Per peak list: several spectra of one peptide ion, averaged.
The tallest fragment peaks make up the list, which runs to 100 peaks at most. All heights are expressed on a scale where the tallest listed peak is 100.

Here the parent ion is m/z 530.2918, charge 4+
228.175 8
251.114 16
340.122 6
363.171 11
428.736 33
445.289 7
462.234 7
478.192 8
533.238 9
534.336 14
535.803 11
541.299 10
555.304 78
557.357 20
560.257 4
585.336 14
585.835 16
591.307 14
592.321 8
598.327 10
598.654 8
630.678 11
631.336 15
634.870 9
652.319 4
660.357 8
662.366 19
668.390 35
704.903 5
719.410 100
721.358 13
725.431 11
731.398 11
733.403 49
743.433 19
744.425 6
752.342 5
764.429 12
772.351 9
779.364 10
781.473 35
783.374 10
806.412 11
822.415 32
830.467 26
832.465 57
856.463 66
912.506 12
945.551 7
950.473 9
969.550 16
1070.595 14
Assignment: IDPHQTSAVVTLHGQLFVR
Confidence: 99%
Modified residues: none | Elemental formula: C95H152N28O27 | Calculated mass: 2117.1382 Da
Ion assignments:
534.336: y4
719.410: y6 +GQ
856.463: y7 +H
428.736: y7^2
969.550: y8 +L
1070.595: y9 +T
535.803: y9^2
585.336: y10^2 +V
634.870: y11^2 +V
764.429: y14^2 +TSA
598.327: y16^3 +HQ
630.678: y17^3 +P
779.364: b7
704.903: y13-H2O^2
363.171: PHQ internal
478.192: DPHQ internal
585.835: y10^2+i
598.654: y16^3+i

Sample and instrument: The sample under study is from Zea mays. Fragmentation used: CID.